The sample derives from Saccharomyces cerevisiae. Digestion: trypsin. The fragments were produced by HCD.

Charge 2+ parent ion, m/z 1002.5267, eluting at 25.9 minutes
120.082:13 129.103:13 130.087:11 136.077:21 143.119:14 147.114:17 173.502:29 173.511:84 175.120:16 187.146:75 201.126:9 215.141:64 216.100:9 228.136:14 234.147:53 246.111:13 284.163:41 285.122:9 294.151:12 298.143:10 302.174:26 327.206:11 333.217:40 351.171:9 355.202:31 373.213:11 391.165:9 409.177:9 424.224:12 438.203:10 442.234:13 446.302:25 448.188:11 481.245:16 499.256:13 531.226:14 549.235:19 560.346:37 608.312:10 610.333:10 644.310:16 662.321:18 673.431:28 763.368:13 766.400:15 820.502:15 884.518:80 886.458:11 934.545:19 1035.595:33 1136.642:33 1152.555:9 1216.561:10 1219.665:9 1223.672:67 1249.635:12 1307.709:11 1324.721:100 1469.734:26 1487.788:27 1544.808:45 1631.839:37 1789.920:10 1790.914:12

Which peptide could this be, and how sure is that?
#1 TLSASGYTSTTNFLNLVSK: firm, 99%

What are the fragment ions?
120.08 -> Imm-F | 129.10 -> y1-H2O | 130.09 -> y1-NH3 | 136.08 -> Imm-Y | 147.11 -> y1 | 187.15 -> a2 | 201.13 -> internal LS | 215.14 -> b2 | 216.10 -> internal TN | 228.14 -> internal LN | 234.15 -> y2 | 246.11 -> internal SAS | 284.16 -> b3-H2O | 302.17 -> b3 | 327.21 -> internal NLV | 333.22 -> y3 | 355.20 -> b4-H2O | 373.21 -> b4 | 409.18 -> internal SGYT | 442.23 -> b5-H2O | 446.30 -> y4 | 499.26 -> b6-H2O | 560.35 -> y5 | 662.32 -> b7-H2O | 673.43 -> y6 | 763.37 -> b8-H2O | 820.50 -> y7 | 886.46 -> y17-H2O²⁺ | 934.55 -> y8 | 1035.60 -> y9 | 1136.64 -> y10 | 1223.67 -> y11 | 1324.72 -> y12 | 1487.79 -> y13 | 1544.81 -> y14 | 1631.84 -> y15 | 1789.92 -> y17 | 1790.91 -> y17 M+1

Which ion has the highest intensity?
m/z 1324.721: y12, the last 12 residues (TSTTNFLNLVSK), charge 1+.

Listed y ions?
y1, y2, y3, y4, y5, y6, y7, y8, y9, y10, y11, y12, y13, y14, y15 and y17.

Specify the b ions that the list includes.
b2, b3 and b4.